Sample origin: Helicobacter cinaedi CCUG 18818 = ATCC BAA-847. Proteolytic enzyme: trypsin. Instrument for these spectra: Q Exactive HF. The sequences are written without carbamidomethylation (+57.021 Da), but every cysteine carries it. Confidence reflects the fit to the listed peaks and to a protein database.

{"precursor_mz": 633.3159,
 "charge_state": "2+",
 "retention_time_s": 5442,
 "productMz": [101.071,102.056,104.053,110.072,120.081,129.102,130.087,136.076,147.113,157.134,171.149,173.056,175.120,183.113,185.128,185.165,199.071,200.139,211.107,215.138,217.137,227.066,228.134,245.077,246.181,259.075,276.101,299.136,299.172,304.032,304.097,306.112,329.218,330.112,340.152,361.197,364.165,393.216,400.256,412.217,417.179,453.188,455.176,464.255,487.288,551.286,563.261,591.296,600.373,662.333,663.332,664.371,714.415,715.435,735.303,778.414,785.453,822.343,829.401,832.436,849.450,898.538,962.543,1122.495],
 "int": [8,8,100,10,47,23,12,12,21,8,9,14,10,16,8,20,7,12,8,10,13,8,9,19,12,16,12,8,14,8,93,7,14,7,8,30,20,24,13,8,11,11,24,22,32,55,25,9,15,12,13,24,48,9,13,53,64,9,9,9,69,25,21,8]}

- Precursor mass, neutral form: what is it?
  1264.617 Da, which is the difference m/z − 1.00728 multiplied by 2.

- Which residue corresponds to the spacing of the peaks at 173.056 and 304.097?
  The residue mass of methionine (M) is 131.040, which matches the gap of 131.041.

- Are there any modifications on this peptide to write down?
  Yes, report oxidation on M10.

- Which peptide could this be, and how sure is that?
  DGMLANLSAM(ox)VK (secure)

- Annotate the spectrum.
  147.113 = y_1, 246.181 = y_2, 393.216 = y_3, 464.255 = y_4, 551.286 = y_5, 664.371 = y_6, 778.414 = y_7, 849.450 = y_8, 962.543 = y_9, 173.056 = b_2, 304.097 = b_3, 417.179 = b_4, 129.102 = y_1-H2O, 130.087 = y_1-NH3, 329.218 = y_3-CH4SO, 400.256 = y_4-CH4SO, 487.288 = y_5-CH4SO, 600.373 = y_6-CH4SO, 714.415 = y_7-CH4SO, 785.453 = y_8-CH4SO, 898.538 = y_9-CH4SO, 276.101 = a_3, 157.134 = internal LA-CO, 185.128 = internal LA, 200.139 = internal NL-CO, 228.134 = internal NL, 299.172 = internal LAN, 306.112 = internal SAM(ox), 104.053 = imm(M)

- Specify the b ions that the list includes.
  b2, b3 and b4.

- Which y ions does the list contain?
  y1, y2, y3, y4, y5, y6, y7, y8 and y9.